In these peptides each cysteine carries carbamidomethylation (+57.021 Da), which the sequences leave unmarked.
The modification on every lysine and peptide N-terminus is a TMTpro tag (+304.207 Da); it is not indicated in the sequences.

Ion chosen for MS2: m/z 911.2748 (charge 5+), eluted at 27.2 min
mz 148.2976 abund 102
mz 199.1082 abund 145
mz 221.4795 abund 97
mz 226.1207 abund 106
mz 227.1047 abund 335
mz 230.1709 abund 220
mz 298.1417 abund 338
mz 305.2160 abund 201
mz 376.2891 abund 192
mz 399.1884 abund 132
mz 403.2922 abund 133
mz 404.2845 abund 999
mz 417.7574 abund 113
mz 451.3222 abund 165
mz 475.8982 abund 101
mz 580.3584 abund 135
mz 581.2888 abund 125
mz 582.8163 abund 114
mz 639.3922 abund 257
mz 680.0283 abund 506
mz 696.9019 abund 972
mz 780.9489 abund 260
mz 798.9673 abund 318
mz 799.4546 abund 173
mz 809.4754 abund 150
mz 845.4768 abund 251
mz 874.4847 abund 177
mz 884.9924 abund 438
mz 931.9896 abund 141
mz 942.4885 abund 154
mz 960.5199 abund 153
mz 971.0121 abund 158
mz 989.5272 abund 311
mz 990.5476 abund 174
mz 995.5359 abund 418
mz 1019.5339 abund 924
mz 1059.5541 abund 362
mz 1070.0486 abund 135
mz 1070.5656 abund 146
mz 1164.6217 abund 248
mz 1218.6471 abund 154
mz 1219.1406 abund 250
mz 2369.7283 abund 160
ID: VPQESKDPAEGNGAQPEATPGDGDKPEETQEK
ID confidence: firm, 99%
Could also be: nothing close
Molecular formula: C169[13C]28H315N43[15N]8O70 | Calculated mass: 4551.3359 Da | Precursor mass error: +0.4 ppm | Matched intensity: 75% | Backbone bonds with an ion: 16 of 31 | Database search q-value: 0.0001 | Protein: Neutral alpha-glucosidase AB (Ganab, Q8BHN3) | Position in protein: 186-217 | Organism: Mus musculus | Measured neutral mass: 4551.338 Da
Fragment assignments:
TP internal	199.1082
PQ internal	226.1207
PE internal	227.1047
PAE internal	298.1417
tag ion	305.2160
a(1)	376.2891
PEAT internal	399.1884
b(1)	404.2845
y(1)	451.3222
y(2)	580.3584
y(7)^2	582.8163
b(6)^2	639.3922
y(13)^3	680.0283
b(7)^2	696.9019
b(9)^2	780.9489
y(8)^2	798.9673
y(4)	809.4754
b(5)	845.4768
y(10)^2	884.9924
y(11)^2	942.4885
y(12)^2	971.0121
PQESKD internal	989.5272
y(13)^2	1019.5339
y(14)^2	1070.0486
y(7)	1164.6217
y(17)^2	1218.6471
y(17)^2 M+1	1219.1406

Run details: Species sampled: Mus musculus. The sample: material: medial prefrontal cortex. Proteins were subjected to digestion with trypsin. Source instrument: Orbitrap Fusion Lumos.